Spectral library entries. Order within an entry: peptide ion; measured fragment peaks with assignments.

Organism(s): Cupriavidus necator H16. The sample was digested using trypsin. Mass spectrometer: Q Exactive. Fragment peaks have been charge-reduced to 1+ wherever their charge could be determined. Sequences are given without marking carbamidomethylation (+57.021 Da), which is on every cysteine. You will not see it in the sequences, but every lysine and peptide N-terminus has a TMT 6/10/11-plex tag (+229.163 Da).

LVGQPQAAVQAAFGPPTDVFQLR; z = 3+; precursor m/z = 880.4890
(101.0720 7) (imm. Q)
(110.0724 18)
(115.0875 8)
(120.0819 25) (imm. F)
(136.0766 14)
(143.1191 7)
(155.0827 6) (int GP)
(159.0926 6)
(168.0780 13)
(169.0987 5)
(173.1512 7)
(175.1202 35) (y1)
(177.1038 4)
(186.1545 6)
(193.0986 18)
(200.1044 6) (int QA)
(226.1202 24) (int QP)
(230.1719 49) (tag ion)
(273.2142 6)
(288.2058 6) (y2)
(292.1678 7)
(297.1577 8) (int PQA)
(299.1733 5) (int AVQ)
(301.2095 13)
(343.2564 5) (b1)
(368.1961 7) (int PQAA)
(376.2782 18)
(411.1902 5) (int PPTD)
(414.2938 5)
(435.1898 13)
(442.3254 7) (b2)
(563.3309 5) (y4)
(564.3585 10)
(599.4087 5) (a4)
(627.4055 65) (b4)
(662.4021 17) (y5)
(716.3802 8)
(733.4122 13)
(741.4863 9)
(852.5197 36) (b6)
(866.4698 6)
(923.5560 67) (b7)
(928.5264 5)
(929.5347 6)
(930.5026 8)
(975.5350 14) (y8)
(994.5917 39) (b8)
(1043.5814 5)
(1072.5844 45) (y9)
(1093.6627 9) (b9)
(1129.6036 26) (y10)
(1174.6346 6)
(1276.6772 8) (y11)
(1292.7609 16) (b11)
(1347.7087 7) (y12)
(1682.8055 4)
(1708.7987 8)
(1774.8459 5)
(1922.9512 6)
(2380.2715 9)
(2466.1768 16)
(2483.2051 38)
(2620.3057 36)
(2638.3362 100)
Estimated probability: 0.99

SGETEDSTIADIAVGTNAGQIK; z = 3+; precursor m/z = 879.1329
(102.0559 7) (imm. E)
(120.0815 12)
(136.0763 14)
(141.0665 6)
(143.1185 9) (int AV-CO)
(171.1136 6) (int AV)
(173.1504 8)
(175.1196 10)
(185.1294 5) (int IA)
(186.0883 9) (int NA)
(201.1241 8)
(230.1712 76) (tag ion)
(300.1564 16) (int IAD)
(301.2448 11)
(329.2397 11)
(376.2771 100) (y1)
(424.6975 9)
(459.2066 5)
(473.2948 6)
(487.2295 5)
(489.3615 37) (y2)
(501.3246 6)
(503.2674 18) (b3)
(546.3832 13)
(570.3109 20)
(588.3199 31)
(604.3152 15) (b4)
(617.4199 8) (y3)
(643.3274 14)
(661.3906 6)
(674.4414 41) (y4)
(733.3580 19) (b5)
(745.4791 25) (y5)
(756.4109 17)
(773.5111 14)
(848.3841 37) (b6)
(859.5222 12) (y6)
(861.4671 6)
(869.4908 10)
(888.5329 8)
(917.4042 6) (b7-H2O)
(935.4131 18) (b7)
(960.5676 13) (y7)
(966.5074 6)
(984.5214 7)
(999.5715 10) (y8-H2O)
(1000.4447 37)
(1008.4678 7) (a8)
(1016.5601 6)
(1017.5865 54) (y8)
(1018.4521 95) (b8-H2O)
(1036.4644 67) (b8)
(1098.6315 6)
(1116.6548 16) (y9)
(1131.5385 49) (b9-H2O)
(1149.5465 18) (b9)
(1169.7124 28)
(1187.6913 14) (y10)
(1196.5804 5)
(1220.5876 23) (b10)
(1299.5944 7)
(1335.6129 62) (b11)
(1739.0087 33)
(1757.0323 98)
Estimated probability: 0.99

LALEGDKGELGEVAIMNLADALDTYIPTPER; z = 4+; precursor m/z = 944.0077
(102.0559 3) (imm. E)
(104.0539 6) (imm. M)
(120.0818 4)
(133.0869 3)
(136.0765 7) (imm. Y)
(157.1344 3) (int AL-CO)
(175.1201 12) (y1)
(185.1295 4) (int AL)
(187.0723 5) (int EG)
(200.1406 4) (int NL-CO)
(227.1041 3) (int PE)
(228.1356 4) (int NL)
(230.1715 14) (tag ion)
(246.0921 6) (int MN)
(300.1568 6) (int LEG)
(303.1191 7)
(343.2566 5) (b1)
(359.1764 5) (int IMN)
(376.2776 9)
(384.1896 10) (y3-NH3)
(401.2166 8) (y3)
(414.2932 4) (b2)
(416.2043 10)
(477.3254 4)
(529.2883 5)
(581.3050 3) (y5-H2O)
(599.3167 46) (y5)
(644.3146 4)
(647.4308 5)
(656.4203 4) (b4)
(712.3995 11) (y6)
(715.3531 5)
(762.4595 4)
(771.4456 13) (b11++)
(772.1057 3)
(828.4693 6) (b6)
(875.4633 6) (y7)
(918.5474 6)
(976.5112 8) (y8)
(989.5873 4)
(1059.6195 5)
(1091.5370 14) (y9)
(1185.7288 7) (b7)
(1204.6237 7) (y10)
(1275.6584 3) (y11)
(1371.7933 21) (b9)
(1390.6881 5) (y12)
(1461.7246 5) (y13)
(1484.8778 19) (b10)
(1642.9463 7) (a12)
(1652.9283 4) (b12-H2O)
(1670.9402 68) (b12)
(1742.0161 4) (a13)
(1770.0096 47) (b13)
(1823.0316 4) (b14-H2O)
(1841.0465 100) (b14)
(1886.1460 5)
(1926.1387 3) (a15)
(1954.1348 44) (b15)
(2085.1714 12) (b16)
(2199.2107 20) (b17)
(2498.3491 4) (b20)
(2829.5469 18)
(3083.0635 7)
Estimated probability: 0.99

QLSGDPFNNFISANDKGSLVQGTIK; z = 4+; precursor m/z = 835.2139
(101.0722 5) (imm. Q)
(102.0561 4)
(110.0725 10)
(120.0819 32) (imm. F)
(136.0768 16)
(143.1189 4)
(159.0929 19)
(173.1511 8)
(175.0880 5)
(175.1203 10)
(186.1542 4)
(201.1251 4) (int LS)
(217.1355 6) (int PF-CO)
(229.0945 7) (int NN)
(230.1720 49) (tag ion)
(245.1300 4) (int PF)
(260.0891 4) (int SGD)
(307.1423 9)
(329.2389 6)
(345.1994 4)
(358.2314 12) (b1)
(359.1738 10) (int PFN)
(376.2782 51) (y1)
(386.2629 4)
(447.3161 6)
(456.1898 5)
(458.2833 4)
(471.3163 10) (b2)
(473.2175 6) (int PFNN)
(489.3628 13) (y2)
(558.3477 6) (b3)
(590.4100 8) (y3)
(615.3674 4) (b4)
(620.2844 4) (int PFNNF)
(647.4326 29) (y4)
(678.3824 8)
(712.3795 4) (b5-H2O)
(730.3967 100) (b5)
(757.4795 6) (y5-H2O)
(758.4662 7) (y5-NH3)
(775.4923 13) (y5)
(777.4479 4)
(819.3476 4)
(827.4504 23) (b6)
(874.5553 7) (y6)
(946.5163 4)
(974.5187 22) (b7)
(1002.5425 8)
(1075.5032 12)
(1088.5626 13) (b8)
(1091.4995 7)
(1091.5079 10)
(1175.6080 5)
(1185.5811 11) (b9-NH3)
(1202.6053 27) (b9)
(1332.6475 4) (b10-NH3)
(1349.6743 25) (b10)
(1488.9564 20) (y10)
(1718.0269 10) (y12)
(1721.9644 4)
(1789.0724 9) (y13)
(1858.0776 11) (y14-H2O)
(1876.0980 38) (y14)
(1989.1821 24) (y15)
Estimated probability: 0.99

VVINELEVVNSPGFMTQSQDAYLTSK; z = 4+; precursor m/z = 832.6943
(101.0720 8) (imm. Q)
(102.0560 16) (imm. E)
(110.0725 7)
(120.0818 23) (imm. F)
(136.0766 33) (imm. Y)
(143.1188 7)
(155.0822 12) (int PG)
(158.0935 4)
(159.0924 7)
(169.0982 5)
(173.1509 4)
(175.1199 11)
(177.1034 4)
(185.0932 4) (int SP)
(197.1289 6) (int LT-H2O)
(199.1457 4) (int VV)
(201.1244 4)
(202.0835 9) (int NS)
(212.1045 4) (int TQ-H2O)
(214.1201 4) (int VN)
(215.1405 5) (int LT)
(216.0993 5) (int QS)
(226.0834 4) (int NE-H2O)
(226.1815 5)
(230.1151 5) (int TQ)
(230.1716 39) (tag ion)
(243.1353 9) (int EL)
(244.0944 10) (int NE)
(274.1572 4)
(301.2453 4) (a1)
(302.1512 13) (int PGF)
(329.2404 9) (b1)
(331.1269 5) (int SQD)
(343.2561 5)
(376.2778 49) (y1)
(384.2301 3)
(428.3096 20) (b2)
(433.1944 4) (int PGFM)
(463.3100 40) (y2)
(473.3300 4)
(516.2295 6)
(541.3928 17) (b3)
(563.3419 4)
(564.3579 73) (y3)
(655.4350 22) (b4)
(662.2981 4) (int PGFMTQ)
(677.4417 42) (y4)
(709.4828 4)
(714.4358 13)
(756.4821 5) (a5)
(784.4794 100) (b5)
(840.5071 10) (y5)
(841.4990 5)
(897.5635 47) (b6)
(911.5409 12) (y6)
(992.4138 4)
(1026.6073 84) (b7)
(1063.4484 4)
(1125.6736 31) (b8)
(1224.7435 12) (b9)
(1241.6512 7) (y9)
(1509.8706 9)
(1665.0087 95)
(1709.9525 4) (b14-NH3)
Estimated probability: 0.99

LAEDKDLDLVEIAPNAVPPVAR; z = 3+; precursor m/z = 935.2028
(136.0766 3)
(155.1268 2)
(173.1506 4)
(175.1199 10) (y1)
(212.1040 6) (int PN)
(230.1715 22) (tag ion)
(283.1418 12) (int APN)
(294.1828 3) (int VPP)
(315.2609 6) (a1)
(343.2558 8) (b1)
(354.1798 2) (int APNA)
(354.2148 2)
(365.2195 3) (int AVPP)
(376.2772 4)
(382.2103 3) (int PNAV)
(382.2468 4)
(383.2309 2)
(414.2931 4) (b2)
(425.2524 3) (y4-NH3)
(442.2795 3) (y4)
(479.2996 8)
(522.3057 15) (y5-NH3)
(539.3321 41) (y5)
(543.3364 4) (b3)
(638.4012 4) (y6)
(658.3630 12) (b4)
(701.4044 3) (int DKDL)
(709.4374 4) (y7)
(823.4813 5) (y8)
(903.5057 2) (y9-NH3)
(920.5334 56) (y9)
(976.5308 2)
(991.5710 25) (y10)
(1015.6272 3) (b5)
(1016.5090 3)
(1104.6538 13) (y11)
(1130.6499 36) (b6)
(1203.6432 8)
(1233.6993 13) (y12)
(1243.7343 7) (b7)
(1260.7549 3)
(1286.7762 3)
(1332.7653 6) (y13)
(1358.7604 100) (b8)
(1415.7869 2)
(1443.8486 3) (a9)
(1445.8503 12) (y14)
(1471.8447 39) (b9)
(1542.9197 6) (a10)
(1544.8347 3)
(1570.9132 37) (b10)
(1671.9618 7) (a11)
(1673.9612 4) (y16)
(1681.9478 3) (b11-H2O)
(1699.9554 88) (b11)
(1785.0509 4) (a12)
(1813.0400 23) (b12)
(1884.0757 25) (b13)
(2146.2461 6) (y18)
(2461.3564 4) (y21)
(2631.4700 4)
(2648.4834 22)
(2785.5898 4)
(2803.6038 33) (p)
Estimated probability: 0.99